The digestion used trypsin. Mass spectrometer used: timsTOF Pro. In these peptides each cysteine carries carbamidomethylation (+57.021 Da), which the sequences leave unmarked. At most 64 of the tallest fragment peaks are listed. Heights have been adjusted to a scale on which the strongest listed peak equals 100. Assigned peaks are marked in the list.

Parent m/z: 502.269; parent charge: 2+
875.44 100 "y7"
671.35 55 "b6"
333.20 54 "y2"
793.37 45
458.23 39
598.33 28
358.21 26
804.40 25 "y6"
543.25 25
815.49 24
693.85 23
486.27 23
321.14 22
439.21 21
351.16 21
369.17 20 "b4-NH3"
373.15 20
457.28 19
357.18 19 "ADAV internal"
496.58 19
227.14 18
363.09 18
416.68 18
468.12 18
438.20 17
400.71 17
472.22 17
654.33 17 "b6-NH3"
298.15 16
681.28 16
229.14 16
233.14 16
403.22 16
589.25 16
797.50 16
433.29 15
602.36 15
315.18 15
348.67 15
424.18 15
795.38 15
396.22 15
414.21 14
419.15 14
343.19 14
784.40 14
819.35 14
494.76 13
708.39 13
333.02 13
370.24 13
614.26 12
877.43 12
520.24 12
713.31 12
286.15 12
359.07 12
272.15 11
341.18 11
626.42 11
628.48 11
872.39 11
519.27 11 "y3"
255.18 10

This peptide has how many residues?
The peptide has 8 residues.

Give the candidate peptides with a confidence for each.
KADAVWWK (0.95)